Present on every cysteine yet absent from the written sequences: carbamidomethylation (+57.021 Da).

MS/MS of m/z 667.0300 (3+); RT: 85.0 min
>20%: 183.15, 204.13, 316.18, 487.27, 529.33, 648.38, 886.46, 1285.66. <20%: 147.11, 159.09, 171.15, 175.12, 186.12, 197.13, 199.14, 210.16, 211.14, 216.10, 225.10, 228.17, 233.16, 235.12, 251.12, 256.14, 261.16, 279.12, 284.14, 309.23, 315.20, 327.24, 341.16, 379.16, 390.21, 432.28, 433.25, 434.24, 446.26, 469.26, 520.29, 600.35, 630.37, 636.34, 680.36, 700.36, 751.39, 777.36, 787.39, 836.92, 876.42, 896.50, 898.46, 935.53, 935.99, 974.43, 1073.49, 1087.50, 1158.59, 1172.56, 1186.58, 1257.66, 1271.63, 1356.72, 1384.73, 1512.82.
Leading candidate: KVVVYNERDPAQIPWGK - 0.99
Modifications: none; Formula: C92H143N25O25; Calculated monoisotopic mass: 1998.0687 Da; Share of listed intensity explained: 37%; Backbone bonds with an ion: 11 of 16; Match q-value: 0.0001; Protein's organism: Plasmodium berghei
Peaks accounted for:
y1	147.11
y2	204.13
y3	390.21
y4	487.27
y5	600.35
y8	896.50
y13²⁺	787.39
y14²⁺	836.92
y15²⁺	886.46
y16²⁺	935.99
b2	228.17
b3	327.24
b11²⁺	636.34
b12²⁺	700.36
b13	1512.82
b15²⁺	898.46
y2-H2O	186.12
y4-H2O	469.26
b2-H2O	210.16
b2-NH3	211.14
b3-H2O	309.23
int PWG	341.16
imm W	159.09

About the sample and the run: Digestion was done with trypsin. The data come from Q Exactive Plus.